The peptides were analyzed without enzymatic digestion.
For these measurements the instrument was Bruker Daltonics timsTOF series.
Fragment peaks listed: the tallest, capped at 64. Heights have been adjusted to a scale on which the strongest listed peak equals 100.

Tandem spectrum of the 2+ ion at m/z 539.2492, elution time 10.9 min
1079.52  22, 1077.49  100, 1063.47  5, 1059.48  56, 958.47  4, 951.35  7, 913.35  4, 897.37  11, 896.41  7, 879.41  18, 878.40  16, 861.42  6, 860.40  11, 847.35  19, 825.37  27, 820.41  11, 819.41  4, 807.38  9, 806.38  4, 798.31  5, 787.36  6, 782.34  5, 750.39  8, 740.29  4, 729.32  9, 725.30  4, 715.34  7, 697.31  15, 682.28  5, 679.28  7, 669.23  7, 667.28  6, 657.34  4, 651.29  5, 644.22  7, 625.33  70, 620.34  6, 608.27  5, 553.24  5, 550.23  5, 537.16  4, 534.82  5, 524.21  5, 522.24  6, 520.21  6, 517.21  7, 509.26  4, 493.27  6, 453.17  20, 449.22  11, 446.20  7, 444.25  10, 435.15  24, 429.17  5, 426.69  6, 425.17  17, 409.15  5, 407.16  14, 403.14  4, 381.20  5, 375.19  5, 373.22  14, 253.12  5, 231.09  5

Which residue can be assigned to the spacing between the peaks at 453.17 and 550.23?
Observed 97.06, residue mass 97.05, matched to proline (P).

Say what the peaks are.
a2 = 231.09 | y2 = 253.12 | PFK internal = 373.22 | y3 = 381.20 | a4 = 425.17 | b4-H2O = 435.15 | PFKA internal = 444.25 | b4 = 453.17 | b5 = 550.23 | y5 = 625.33 | b6-H2O = 679.28 | b7-H2O = 807.38 | y7 = 819.41 | b7 = 825.37 | b8-H2O = 878.40 | b8-NH3 = 879.41 | b8 = 896.41 | parent = 1077.49

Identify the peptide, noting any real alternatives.
EEGHPFKAY
Match confidence: secure